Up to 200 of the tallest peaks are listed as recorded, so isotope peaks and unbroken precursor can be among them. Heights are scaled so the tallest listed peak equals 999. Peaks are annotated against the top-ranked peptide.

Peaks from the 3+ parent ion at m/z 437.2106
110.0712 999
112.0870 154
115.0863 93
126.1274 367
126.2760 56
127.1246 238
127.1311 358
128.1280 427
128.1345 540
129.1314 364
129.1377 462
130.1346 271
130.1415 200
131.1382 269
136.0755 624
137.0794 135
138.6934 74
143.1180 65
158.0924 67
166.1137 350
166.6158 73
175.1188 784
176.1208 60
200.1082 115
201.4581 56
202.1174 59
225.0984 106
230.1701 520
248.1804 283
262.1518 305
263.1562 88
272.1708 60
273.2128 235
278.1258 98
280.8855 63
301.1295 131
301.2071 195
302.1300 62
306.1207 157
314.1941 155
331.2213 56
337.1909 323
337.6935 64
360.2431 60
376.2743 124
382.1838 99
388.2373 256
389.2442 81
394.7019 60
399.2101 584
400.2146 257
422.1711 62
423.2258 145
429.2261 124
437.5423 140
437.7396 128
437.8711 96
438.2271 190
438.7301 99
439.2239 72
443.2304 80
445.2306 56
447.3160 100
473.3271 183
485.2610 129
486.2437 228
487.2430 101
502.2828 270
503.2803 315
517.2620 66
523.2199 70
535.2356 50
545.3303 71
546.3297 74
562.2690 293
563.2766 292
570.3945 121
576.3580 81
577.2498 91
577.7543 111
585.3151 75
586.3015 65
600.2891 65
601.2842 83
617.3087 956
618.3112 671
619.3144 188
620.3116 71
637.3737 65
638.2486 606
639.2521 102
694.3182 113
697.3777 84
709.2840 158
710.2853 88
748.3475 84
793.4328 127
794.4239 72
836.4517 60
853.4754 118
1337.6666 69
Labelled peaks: y1 +R at 175.1188, y2 +S at 262.1518, y3 +H at 399.2101, y3++ at 200.1082, y4 +Y at 562.2690, b1 +[TMT6plex]-A at 301.2071, b2 +S at 388.2373, b3 +N at 502.2828, b4 +D at 617.3087, b5 +M at 748.3475, y1-NH3 at 158.0924, y3-NH3 at 382.1838, b3-NH3 at 485.2610, b4-NH3 at 600.2891, a1 at 273.2128, a2 at 360.2431, int HS at 225.0984, int YH at 301.1295, Imm-H at 110.0712, Imm-R-NH3 at 112.0870, Imm-Y at 136.0755, cleaved tag at 230.1701, reporter at 126.1274, reporter at 127.1246, reporter at 127.1311, reporter at 128.1280, reporter at 128.1345, reporter at 129.1314, reporter at 129.1377, reporter at 130.1346, reporter at 130.1415, reporter at 131.1382, Imm-Y 13C at 137.0794, y1 13C at 176.1208, y2 13C at 263.1562, int YH 13C at 302.1300, b2 13C at 389.2442, y3 13C at 400.2146, b4 13C at 618.3112, b4 13C2 at 619.3144
Candidate sequences:
1. [TMT6plex]-ASNDMYHSR (prob. 99%)
Chemical formula: C51[13C]4H85N16[15N]O18S; Matched intensity: 62%; Cleavages seen: 8 of 8; Observed mass: 1308.610 Da

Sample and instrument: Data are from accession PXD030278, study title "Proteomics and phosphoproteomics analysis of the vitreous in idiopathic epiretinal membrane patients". Species of origin: Homo sapiens. The sample: material: vitreous humor. The protease used was trypsin. Instrument = Orbitrap Exploris 480; fragmentation = HCD.